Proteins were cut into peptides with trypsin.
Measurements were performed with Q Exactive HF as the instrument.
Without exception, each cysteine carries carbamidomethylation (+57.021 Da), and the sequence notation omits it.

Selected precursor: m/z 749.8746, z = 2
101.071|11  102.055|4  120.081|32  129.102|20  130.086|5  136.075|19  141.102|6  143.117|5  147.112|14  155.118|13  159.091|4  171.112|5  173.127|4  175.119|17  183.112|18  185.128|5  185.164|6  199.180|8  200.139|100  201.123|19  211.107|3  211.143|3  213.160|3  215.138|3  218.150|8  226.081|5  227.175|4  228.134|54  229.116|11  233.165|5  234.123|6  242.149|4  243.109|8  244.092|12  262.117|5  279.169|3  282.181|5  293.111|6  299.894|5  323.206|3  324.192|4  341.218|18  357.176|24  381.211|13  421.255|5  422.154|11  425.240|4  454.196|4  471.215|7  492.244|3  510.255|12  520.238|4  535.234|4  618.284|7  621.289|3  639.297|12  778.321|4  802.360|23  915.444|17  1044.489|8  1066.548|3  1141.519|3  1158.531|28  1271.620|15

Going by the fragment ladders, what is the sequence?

Precursor: m/z 749.8746; charge: 2+; neutral mass: 1497.735 Da.

y series from the C-terminal end, starting value H2O + H+ (19.018):
y1 147.112: +128.094 = K
y2 218.150: +71.038 = A
y3 381.211: +163.061 = Y
y4 510.255: +129.044 = E
y5 639.297: +129.042 = E
y6 802.360: +163.063 = Y
y7 915.444: +113.084 = L/I
y8 1044.489: +129.045 = E
y9 1158.531: +114.042 = N
y10 1271.620: +113.089 = L/I
Last y ion to whole peptide (MH+): 227.12 = perhaps A + R, or L/I + N, or Q + V (order unknown)

In the b series, reading runs from the N-terminus and begins at a proton (1.007):
b2 228.134: +227.127 = perhaps A + R, or L/I + N, or Q + V (order unknown)
b3 341.218: +113.084 = L/I

Result: <227.127>LNELYEEYAK, incomplete where a mass is shown. I and L are not distinguished.

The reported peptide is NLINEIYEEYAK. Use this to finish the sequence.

NL weighs 227.127, for the gap of 227.127.
The peptide's calculated mass is 1497.735 Da.

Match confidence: 99%
Peaks accounted for: 147.112 is y1, 218.150 is y2, 381.211 is y3, 510.255 is y4, 639.297 is y5, 802.360 is y6, 915.444 is y7, 1044.489 is y8, 1158.531 is y9, 1271.620 is y10, 228.134 is b2, 341.218 is b3, 129.102 is y1-H2O, 130.086 is y1-NH3, 201.123 is y2-NH3, 492.244 is y4-H2O, 621.289 is y5-H2O, 211.107 is b2-NH3, 323.206 is b3-H2O, 324.192 is b3-NH3, 200.139 is a2, 199.180 is int(LI-CO), 226.081 is int(NE-H2O), 227.175 is int(LI), 244.092 is int(NE), 293.111 is int(YE), 357.176 is int(INE), 422.154 is int(YEE), 520.238 is int(NEIY), 102.055 is imm E, 136.075 is imm Y